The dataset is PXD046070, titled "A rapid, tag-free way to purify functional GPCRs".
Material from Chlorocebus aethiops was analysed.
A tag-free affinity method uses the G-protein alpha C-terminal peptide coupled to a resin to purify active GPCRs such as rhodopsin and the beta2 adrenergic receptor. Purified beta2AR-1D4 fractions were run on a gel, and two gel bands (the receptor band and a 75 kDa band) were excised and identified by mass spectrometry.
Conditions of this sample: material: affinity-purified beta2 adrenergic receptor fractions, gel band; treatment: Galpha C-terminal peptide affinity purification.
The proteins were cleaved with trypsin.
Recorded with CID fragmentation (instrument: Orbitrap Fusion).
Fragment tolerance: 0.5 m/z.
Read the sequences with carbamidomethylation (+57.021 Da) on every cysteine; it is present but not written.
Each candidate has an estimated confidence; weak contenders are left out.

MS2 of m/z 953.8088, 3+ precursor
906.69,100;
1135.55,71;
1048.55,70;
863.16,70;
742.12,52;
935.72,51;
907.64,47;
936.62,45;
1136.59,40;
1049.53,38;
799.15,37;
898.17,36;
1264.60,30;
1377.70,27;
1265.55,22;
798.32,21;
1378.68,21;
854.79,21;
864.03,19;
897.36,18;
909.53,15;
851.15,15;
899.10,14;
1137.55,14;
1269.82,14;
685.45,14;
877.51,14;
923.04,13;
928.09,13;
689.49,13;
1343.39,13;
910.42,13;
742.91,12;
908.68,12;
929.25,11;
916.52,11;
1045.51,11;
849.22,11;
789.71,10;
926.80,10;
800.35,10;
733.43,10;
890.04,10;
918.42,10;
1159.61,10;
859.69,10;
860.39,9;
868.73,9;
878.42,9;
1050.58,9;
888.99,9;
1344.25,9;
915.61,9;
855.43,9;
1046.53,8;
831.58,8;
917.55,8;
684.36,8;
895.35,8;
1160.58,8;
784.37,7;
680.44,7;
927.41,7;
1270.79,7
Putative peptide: DSENKGPAFVNPLILESPEEEELFR
Assignment confidence: 0.90
Calculated mass: 2858.3974 Da
Mass error: +2.5 ppm
Explained intensity: 51%
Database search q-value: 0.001
Protein match: Acyl-CoA thioesterase 9 (ACOT9, A0A0D9RPJ3)
Observed mass: 2858.405 Da
Residues the ladder does not order: D1-V10, P12-L13, P18-L23
Peak assignments: 1048.55: y(8), 1135.55: y(9), 1264.60: y(10), 1377.70: y(11), 689.49: y(11)^2, 851.15: y(14)^2, 1045.51: b(10), 1159.61: b(11), 685.45: b(13)^2, 742.12: b(14)^2, 863.16: b(16)^2, 906.69: b(17)^2, 1269.82: b(23)^2, 1343.39: b(24)^2, 918.42: a(9), 1046.53: b(10) isotope, 1049.53: y(8) isotope, 1136.59: y(9) isotope, 1160.58: b(11) isotope, 1265.55: y(10) isotope, 1378.68: y(11) isotope